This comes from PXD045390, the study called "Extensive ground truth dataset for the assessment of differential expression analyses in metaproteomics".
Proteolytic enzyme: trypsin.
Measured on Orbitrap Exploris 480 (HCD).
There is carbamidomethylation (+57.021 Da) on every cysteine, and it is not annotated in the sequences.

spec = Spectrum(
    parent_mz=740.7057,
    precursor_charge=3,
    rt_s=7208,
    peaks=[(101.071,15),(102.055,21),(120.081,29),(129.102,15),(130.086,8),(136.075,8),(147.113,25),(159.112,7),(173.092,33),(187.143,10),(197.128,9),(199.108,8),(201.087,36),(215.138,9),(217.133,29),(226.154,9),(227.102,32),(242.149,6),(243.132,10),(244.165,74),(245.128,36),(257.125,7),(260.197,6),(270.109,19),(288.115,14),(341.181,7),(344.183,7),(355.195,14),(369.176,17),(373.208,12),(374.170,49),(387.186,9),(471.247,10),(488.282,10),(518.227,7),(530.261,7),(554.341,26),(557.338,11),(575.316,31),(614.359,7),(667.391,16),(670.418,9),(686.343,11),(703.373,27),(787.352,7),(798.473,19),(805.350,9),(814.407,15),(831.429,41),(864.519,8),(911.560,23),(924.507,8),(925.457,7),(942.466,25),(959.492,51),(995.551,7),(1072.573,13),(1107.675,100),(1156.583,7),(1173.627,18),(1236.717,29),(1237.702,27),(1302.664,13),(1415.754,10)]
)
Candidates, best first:
1. AESVMMGVLETIQQQSNNIK, very high, 99%
Modifications: none | Calculated monoisotopic mass: 2219.0926 Da | Mass error: +1.2 ppm | Intensity explained: 43% | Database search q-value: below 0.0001 | Residues the ladder does not order: A1-E2, M6-V8
Labelled peaks: Imm-Q (101.071); Imm-E (102.055); y(1)-H2O (129.102); y(1)-NH3 (130.086); y(1) (147.113); a(2) (173.092); b(2) (201.087); y(2) (260.197); b(3)-H2O (270.109); b(3) (288.115); int LET (344.183); b(4)-H2O (369.176); b(4) (387.186); y(4) (488.282); b(5) (518.227); y(5) (575.316); y(6)-NH3 (686.343); y(6) (703.373); b(8)-H2O (787.352); b(8) (805.350); y(7)-NH3 (814.407); y(7) (831.429); y(8)-NH3 (942.466); y(8) (959.492); y(9) (1072.573); y(10)-NH3 (1156.583); y(10) (1173.627); y(11) (1302.664); y(12) (1415.754)